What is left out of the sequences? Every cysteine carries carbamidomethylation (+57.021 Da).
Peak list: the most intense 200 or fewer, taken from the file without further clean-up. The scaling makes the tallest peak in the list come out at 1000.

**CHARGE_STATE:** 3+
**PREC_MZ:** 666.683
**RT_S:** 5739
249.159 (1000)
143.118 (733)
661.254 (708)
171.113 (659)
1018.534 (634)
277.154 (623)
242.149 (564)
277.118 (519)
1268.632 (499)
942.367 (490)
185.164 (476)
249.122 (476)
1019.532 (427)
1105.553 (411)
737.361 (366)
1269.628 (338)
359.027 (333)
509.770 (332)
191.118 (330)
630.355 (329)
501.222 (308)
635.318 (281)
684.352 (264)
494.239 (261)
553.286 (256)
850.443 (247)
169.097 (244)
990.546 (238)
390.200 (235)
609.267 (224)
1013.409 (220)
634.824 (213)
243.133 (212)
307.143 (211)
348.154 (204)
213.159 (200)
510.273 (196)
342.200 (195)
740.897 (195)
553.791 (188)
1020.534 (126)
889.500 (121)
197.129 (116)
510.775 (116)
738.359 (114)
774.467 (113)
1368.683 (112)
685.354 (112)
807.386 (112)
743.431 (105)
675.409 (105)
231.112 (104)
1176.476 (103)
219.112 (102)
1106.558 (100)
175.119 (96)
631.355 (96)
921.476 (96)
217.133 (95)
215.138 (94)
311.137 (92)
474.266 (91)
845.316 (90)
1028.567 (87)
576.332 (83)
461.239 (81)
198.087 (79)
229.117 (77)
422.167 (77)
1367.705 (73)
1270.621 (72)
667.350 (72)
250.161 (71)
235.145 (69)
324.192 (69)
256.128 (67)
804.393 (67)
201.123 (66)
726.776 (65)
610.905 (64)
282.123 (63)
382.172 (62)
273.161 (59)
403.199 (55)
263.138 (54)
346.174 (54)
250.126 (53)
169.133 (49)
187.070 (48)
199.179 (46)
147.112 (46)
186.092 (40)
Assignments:
  175.119 y1
  494.239 y4
  609.267 y5
  737.361 y6
  850.443 y7
  921.476 y8
  461.239 y8^2
  1018.534 y9
  509.770 y9^2
  1105.553 y10
  553.286 y10^2
  1268.632 y11
  634.824 y11^2
  1367.705 y12
  684.352 y12^2
  740.897 y13^2
  171.113 b2
  242.149 b3
  143.118 a2
  256.128 int(SPA)
  324.192 int(ELV-H2O)
  342.200 int(ELV)
  348.154 int(AFE)
  390.200 int(FEL)
  510.273 y9^2 isotope
  510.775 y9^2 2nd isotope
  553.791 y10^2 isotope
  738.359 y6 isotope
  1019.532 y9 isotope
  1020.534 y9 2nd isotope
  1106.558 y10 isotope
  1269.628 y11 isotope
  1270.621 y11 2nd isotope
Ranking: {"GLAFELVYSPAIKDSTMR": "99%"}
Modifications: none | Matched intensity: 45% | Cleavages seen: 13 of 17 | Organism: Homo sapiens | Residues whose order the peaks leave open: G1-L2, F4-E5, S15-M17

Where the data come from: Origin (species): Homo sapiens. Sample details: material: cultured cells; fraction: HILIC fraction 9. Protease used: trypsin. Method used for fragmentation: HCD.